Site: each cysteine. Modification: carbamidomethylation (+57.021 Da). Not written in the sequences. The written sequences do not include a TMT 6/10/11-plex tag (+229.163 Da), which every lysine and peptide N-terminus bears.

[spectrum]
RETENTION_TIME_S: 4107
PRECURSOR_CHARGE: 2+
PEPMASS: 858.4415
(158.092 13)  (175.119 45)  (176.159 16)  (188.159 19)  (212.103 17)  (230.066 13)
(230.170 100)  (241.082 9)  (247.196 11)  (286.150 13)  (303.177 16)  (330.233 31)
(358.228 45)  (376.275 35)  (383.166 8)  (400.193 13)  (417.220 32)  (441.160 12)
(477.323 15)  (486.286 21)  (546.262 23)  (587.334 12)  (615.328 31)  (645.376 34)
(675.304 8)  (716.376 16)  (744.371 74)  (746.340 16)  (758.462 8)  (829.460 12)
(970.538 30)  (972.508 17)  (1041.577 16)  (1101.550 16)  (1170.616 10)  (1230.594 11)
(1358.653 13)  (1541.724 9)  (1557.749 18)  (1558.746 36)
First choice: QQEELLAEENQR
Reliability: confident
Theoretical neutral mass: 1714.8689 Da
Matched intensity: 70%
Backbone bonds with an ion: 10 of 11
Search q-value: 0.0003
Annotated peaks: 175.119 (y(1)+) | 303.177 (y(2)+) | 417.220 (y(3)+) | 546.262 (y(4)+) | 675.304 (y(5)+) | 746.340 (y(6)+) | 972.508 (y(8)+) | 1101.550 (y(9)+) | 1230.594 (y(10)+) | 1358.653 (y(11)+) | 358.228 (b(1)+) | 486.286 (b(2)+) | 615.328 (b(3)+) | 744.371 (b(4)+) | 970.538 (b(6)+) | 1041.577 (b(7)+) | 1170.616 (b(8)+) | 158.092 (y(1)-NH3+) | 286.150 (y(2)-NH3+) | 400.193 (y(3)-NH3+) | 330.233 (a(1)+) | 587.334 (a(3)+) | 716.376 (a(4)+) | 230.170 (tag ion)

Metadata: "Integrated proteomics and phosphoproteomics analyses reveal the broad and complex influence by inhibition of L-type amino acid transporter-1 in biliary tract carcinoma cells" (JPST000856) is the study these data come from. Source organism: Homo sapiens. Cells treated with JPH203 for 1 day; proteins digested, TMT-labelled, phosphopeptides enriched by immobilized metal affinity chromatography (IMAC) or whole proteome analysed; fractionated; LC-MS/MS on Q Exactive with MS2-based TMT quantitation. Conditions of this sample: strain: KKU-213; material: biliary tract cancer cells; extract: whole proteome. For digestion, trypsin was used. The data come from Q Exactive.